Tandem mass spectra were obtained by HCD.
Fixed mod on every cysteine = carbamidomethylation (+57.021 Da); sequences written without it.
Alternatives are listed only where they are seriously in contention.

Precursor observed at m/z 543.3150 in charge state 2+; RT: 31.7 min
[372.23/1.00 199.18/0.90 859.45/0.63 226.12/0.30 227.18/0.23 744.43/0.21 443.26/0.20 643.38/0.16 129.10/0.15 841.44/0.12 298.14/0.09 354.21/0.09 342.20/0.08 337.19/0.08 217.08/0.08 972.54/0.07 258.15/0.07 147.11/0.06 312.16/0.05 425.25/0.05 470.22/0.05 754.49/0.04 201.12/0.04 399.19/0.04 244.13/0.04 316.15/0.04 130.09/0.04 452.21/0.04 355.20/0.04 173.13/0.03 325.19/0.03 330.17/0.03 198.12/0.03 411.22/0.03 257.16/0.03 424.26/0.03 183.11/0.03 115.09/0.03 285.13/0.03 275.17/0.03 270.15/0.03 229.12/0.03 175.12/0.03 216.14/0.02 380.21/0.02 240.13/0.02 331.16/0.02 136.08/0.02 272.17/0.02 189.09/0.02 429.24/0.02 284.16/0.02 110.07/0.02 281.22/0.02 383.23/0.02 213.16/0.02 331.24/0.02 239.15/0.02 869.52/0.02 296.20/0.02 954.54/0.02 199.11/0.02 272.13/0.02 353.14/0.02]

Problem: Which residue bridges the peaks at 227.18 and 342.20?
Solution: Gap of 115.02 observed, consistent with residue mass 115.03 for aspartate (D).

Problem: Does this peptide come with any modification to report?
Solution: None.

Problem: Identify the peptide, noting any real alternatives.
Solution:
- LLDTVTAPQK (99%)

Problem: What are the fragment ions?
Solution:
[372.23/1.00 [y3] 199.18/0.90 [a2] 859.45/0.63 [y8] 226.12/0.30 [internal-PQ] 227.18/0.23 [b2] 744.43/0.21 [y7] 443.26/0.20 [y4] 643.38/0.16 [y6] 129.10/0.15 [y1-H2O] 841.44/0.12 [y8-H2O] 298.14/0.09 [internal-DTV-H2O] 354.21/0.09 [y3-H2O] 342.20/0.08 [b3] 337.19/0.08 [unknown] 217.08/0.08 [internal-DT] 972.54/0.07 [y9] 258.15/0.07 [y2-NH3] 147.11/0.06 [y1] 312.16/0.05 [internal-LDT-H2O] 425.25/0.05 [unknown] 470.22/0.05 [unknown] 754.49/0.04 [unknown] 201.12/0.04 [internal-TV] 399.19/0.04 [unknown] 244.13/0.04 [unknown] 316.15/0.04 [internal-DTV] 130.09/0.04 [y1-NH3] 452.21/0.04 [unknown] 355.20/0.04 [y3-NH3] 173.13/0.03 [internal-TV-CO] 325.19/0.03 [unknown] 330.17/0.03 [internal-LDT] 198.12/0.03 [internal-PQ-CO] 411.22/0.03 [unknown] 257.16/0.03 [y2-H2O] 424.26/0.03 [unknown] 183.11/0.03 [internal-TV-H2O] 115.09/0.03 [unknown] 285.13/0.03 [unknown] 275.17/0.03 [y2] 270.15/0.03 [internal-TAP] 229.12/0.03 [internal-LD] 175.12/0.03 [unknown] 216.14/0.02 [unknown] 380.21/0.02 [unknown] 240.13/0.02 [unknown] 331.16/0.02 [unknown] 136.08/0.02 [unknown] 272.17/0.02 [unknown] 189.09/0.02 [internal-DT-CO] 429.24/0.02 [internal-LDTV] 284.16/0.02 [unknown] 110.07/0.02 [unknown] 281.22/0.02 [unknown] 383.23/0.02 [unknown] 213.16/0.02 [unknown] 331.24/0.02 [unknown] 239.15/0.02 [unknown] 869.52/0.02 [unknown] 296.20/0.02 [unknown] 954.54/0.02 [y9-H2O] 199.11/0.02 [unknown] 272.13/0.02 [unknown] 353.14/0.02 [unknown]]

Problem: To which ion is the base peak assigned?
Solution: The annotation at m/z 372.23 is y3, which stands for the last 3 residues (PQK), charge 1+.

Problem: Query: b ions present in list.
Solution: b2 and b3.

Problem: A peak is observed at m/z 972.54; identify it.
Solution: m/z 972.54 corresponds to y9, i.e. the last 9 residues (LDTVTAPQK), charge 1+.

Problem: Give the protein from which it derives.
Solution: Pigment epithelium-derived factor (SERPINF1, P36955), residues 125 to 134.